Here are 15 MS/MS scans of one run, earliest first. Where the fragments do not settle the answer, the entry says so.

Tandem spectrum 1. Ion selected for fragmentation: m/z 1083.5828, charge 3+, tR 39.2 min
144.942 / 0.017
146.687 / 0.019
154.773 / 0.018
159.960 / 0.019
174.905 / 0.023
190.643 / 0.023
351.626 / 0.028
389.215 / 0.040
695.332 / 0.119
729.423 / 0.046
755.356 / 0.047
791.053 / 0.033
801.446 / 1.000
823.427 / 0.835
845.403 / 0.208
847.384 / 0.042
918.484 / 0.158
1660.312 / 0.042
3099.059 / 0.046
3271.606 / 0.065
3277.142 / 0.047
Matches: not identified

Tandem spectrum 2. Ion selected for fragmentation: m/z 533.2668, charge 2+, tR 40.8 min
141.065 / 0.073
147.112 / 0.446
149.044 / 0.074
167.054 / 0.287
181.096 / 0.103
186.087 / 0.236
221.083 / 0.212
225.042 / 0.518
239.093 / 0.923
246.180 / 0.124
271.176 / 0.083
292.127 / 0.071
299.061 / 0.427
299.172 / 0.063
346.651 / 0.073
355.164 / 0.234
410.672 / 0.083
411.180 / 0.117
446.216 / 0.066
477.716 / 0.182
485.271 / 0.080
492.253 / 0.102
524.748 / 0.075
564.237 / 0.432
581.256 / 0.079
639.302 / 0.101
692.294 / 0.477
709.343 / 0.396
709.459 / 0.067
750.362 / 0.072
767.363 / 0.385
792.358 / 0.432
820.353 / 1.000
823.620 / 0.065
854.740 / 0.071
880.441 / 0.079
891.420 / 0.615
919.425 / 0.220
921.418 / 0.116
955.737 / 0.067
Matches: no peptide assigned

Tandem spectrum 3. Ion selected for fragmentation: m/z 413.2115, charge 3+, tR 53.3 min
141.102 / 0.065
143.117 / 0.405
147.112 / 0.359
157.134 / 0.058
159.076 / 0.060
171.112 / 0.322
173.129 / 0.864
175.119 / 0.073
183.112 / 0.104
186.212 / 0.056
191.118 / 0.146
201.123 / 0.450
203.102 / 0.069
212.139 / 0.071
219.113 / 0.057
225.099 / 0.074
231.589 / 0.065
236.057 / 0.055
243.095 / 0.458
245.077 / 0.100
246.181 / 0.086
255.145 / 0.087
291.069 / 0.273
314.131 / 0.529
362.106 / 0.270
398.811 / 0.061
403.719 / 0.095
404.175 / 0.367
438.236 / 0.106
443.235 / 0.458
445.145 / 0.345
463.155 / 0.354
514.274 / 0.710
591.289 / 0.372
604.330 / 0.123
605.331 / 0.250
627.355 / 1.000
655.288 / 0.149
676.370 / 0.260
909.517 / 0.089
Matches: none found

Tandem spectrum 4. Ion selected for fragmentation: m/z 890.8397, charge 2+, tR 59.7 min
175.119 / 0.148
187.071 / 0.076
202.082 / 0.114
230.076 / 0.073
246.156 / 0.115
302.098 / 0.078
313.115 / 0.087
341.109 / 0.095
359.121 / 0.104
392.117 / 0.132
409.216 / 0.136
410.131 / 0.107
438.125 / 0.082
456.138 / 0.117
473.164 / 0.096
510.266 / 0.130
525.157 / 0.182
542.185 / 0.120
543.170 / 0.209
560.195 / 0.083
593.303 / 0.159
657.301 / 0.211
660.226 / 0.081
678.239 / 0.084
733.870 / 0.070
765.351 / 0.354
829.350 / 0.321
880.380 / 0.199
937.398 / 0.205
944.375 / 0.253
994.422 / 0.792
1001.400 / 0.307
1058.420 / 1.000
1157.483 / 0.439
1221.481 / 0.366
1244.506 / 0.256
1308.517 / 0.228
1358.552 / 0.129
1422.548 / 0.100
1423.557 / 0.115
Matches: unidentified

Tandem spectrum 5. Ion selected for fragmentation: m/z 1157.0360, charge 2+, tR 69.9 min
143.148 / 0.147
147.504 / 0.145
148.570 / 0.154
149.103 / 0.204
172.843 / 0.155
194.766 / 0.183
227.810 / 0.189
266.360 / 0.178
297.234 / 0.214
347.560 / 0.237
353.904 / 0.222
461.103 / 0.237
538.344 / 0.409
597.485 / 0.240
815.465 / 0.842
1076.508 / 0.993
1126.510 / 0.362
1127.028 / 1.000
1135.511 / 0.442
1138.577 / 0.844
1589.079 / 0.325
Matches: unknown

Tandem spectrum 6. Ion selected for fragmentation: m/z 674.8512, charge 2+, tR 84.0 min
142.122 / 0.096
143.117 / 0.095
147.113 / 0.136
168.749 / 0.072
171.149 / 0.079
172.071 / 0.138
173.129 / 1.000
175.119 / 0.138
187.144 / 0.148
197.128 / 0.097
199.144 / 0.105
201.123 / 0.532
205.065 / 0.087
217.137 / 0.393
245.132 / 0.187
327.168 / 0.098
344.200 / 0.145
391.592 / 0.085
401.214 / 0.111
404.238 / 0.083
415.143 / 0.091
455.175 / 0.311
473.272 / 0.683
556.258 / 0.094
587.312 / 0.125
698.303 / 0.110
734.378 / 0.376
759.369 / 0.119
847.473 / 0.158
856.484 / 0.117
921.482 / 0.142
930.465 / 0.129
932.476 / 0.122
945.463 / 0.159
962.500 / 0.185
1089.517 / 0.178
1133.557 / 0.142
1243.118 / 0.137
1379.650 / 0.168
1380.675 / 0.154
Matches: none found

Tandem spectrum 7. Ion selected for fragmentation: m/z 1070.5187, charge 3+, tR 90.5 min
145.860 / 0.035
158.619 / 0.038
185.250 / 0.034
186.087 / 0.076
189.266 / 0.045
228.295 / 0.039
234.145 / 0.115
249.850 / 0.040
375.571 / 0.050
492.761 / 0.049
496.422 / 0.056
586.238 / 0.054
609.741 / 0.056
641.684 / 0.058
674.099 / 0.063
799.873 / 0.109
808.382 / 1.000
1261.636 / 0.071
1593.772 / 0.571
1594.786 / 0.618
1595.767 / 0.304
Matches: no peptide assigned

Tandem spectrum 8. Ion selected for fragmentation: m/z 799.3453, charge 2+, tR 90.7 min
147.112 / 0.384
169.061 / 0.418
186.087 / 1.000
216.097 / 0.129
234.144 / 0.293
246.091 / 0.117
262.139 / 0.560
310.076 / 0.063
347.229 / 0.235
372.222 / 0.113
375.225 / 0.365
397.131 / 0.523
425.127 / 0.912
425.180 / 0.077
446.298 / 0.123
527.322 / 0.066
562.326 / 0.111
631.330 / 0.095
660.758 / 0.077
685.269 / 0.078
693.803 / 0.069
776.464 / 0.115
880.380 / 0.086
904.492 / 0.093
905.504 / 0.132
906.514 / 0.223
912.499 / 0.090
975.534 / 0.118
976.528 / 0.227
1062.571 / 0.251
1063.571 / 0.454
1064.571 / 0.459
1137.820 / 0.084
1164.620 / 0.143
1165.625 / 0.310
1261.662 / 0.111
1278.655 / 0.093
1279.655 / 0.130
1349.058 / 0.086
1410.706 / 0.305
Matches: unknown

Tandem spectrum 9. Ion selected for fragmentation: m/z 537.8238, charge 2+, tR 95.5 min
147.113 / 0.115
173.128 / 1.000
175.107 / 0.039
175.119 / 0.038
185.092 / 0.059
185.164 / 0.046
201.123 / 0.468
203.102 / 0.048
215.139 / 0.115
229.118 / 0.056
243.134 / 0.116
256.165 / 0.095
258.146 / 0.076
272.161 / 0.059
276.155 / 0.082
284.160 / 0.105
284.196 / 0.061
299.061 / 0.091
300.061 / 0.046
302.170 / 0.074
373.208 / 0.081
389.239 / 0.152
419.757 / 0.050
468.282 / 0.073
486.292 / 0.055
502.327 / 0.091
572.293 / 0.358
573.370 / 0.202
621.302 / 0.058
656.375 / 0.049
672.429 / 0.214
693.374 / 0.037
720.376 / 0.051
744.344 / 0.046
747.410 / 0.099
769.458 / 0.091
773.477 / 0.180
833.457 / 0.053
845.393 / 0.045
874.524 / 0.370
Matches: no confident match

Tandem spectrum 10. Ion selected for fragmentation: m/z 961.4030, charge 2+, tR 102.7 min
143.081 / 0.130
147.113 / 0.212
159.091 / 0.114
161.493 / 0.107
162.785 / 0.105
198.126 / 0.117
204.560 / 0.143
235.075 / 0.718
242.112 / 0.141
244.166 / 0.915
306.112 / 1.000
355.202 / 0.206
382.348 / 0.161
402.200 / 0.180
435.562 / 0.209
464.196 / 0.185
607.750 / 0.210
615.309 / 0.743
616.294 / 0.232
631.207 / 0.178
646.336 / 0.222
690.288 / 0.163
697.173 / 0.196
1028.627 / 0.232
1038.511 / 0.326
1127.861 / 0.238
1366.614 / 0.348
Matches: unknown

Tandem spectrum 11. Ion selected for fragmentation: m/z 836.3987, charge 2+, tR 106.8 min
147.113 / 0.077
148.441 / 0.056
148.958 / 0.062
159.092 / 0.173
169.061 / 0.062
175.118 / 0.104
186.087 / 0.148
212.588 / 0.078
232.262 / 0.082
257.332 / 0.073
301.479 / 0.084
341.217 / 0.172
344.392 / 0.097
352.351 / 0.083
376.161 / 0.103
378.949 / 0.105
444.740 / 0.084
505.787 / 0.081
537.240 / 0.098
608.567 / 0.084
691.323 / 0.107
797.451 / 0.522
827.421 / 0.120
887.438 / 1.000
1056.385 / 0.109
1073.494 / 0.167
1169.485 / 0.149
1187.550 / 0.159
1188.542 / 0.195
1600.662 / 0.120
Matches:
* GQWLNADPVLNEC(cam)R, probability 90%
Identified fragments: 887.438 y7 | 159.092 Imm-W | 1073.494 y9 | 1187.550 y10 | 186.087 b2 | 691.323 y5 | 175.118 y1 | 169.061 b2-NH3

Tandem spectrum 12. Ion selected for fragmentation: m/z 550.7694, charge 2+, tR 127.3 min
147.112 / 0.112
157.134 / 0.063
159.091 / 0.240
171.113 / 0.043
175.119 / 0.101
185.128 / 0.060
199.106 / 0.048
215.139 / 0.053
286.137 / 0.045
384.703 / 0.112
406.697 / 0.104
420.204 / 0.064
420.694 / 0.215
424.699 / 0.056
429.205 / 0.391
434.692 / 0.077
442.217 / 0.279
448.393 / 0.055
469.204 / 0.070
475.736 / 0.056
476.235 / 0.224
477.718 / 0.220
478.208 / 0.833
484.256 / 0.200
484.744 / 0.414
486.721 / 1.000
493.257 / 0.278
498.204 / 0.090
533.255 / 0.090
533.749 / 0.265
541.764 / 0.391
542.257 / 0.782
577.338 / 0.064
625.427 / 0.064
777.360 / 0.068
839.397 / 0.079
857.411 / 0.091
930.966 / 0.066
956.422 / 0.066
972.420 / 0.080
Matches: unknown

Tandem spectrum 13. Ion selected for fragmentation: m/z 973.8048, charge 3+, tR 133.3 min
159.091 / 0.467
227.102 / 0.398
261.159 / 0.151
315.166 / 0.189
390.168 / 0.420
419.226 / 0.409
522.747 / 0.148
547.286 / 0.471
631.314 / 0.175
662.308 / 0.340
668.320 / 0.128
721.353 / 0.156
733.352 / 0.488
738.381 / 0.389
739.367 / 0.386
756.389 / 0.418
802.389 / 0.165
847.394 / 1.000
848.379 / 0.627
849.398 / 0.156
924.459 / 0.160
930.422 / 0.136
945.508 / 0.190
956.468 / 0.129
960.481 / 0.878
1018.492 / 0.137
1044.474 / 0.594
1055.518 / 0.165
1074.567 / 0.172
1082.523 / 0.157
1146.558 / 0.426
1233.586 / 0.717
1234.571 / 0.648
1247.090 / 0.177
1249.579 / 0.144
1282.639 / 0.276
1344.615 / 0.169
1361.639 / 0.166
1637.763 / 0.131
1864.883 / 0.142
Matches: unassigned

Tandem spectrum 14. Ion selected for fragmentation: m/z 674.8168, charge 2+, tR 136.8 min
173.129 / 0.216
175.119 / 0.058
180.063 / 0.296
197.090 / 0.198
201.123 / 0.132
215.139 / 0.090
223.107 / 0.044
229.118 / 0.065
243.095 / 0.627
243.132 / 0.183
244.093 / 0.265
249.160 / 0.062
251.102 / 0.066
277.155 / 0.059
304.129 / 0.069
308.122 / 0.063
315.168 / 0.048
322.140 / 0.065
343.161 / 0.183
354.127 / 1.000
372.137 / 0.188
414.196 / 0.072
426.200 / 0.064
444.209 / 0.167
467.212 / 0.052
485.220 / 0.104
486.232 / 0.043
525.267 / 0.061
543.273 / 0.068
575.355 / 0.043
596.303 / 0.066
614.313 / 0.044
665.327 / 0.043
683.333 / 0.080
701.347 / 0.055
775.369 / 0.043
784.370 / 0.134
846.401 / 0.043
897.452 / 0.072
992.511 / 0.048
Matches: no confident match

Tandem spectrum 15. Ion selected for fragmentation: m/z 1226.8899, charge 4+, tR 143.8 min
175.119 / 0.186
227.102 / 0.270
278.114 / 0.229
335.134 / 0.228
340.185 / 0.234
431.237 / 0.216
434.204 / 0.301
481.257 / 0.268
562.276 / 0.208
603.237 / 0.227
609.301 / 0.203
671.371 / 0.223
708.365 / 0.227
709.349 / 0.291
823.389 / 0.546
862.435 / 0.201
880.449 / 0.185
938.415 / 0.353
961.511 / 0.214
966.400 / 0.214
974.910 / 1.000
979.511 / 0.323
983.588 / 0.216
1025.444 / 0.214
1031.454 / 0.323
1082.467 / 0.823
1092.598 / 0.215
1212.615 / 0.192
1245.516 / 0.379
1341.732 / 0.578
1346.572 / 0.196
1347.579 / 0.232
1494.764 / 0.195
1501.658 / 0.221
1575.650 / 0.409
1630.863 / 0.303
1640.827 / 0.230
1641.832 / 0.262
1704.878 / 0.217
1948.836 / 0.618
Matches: no peptide assigned

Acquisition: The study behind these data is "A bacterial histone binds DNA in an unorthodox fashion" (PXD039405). The study tests whether the histone-fold protein Bd0055 is an abundant chromatin component in the predatory bacterium Bdellovibrio bacteriovorus. Label-free proteomics was done on whole cell extracts of attack-phase cells and on sucrose-gradient fractions (soluble top fraction versus nucleoid fraction) to measure protein abundance and nucleoid enrichment. This deposit holds whole cell extract runs and top-fraction runs, each in duplicate. Protease for the digest: trypsin. The method of fragmentation was HCD.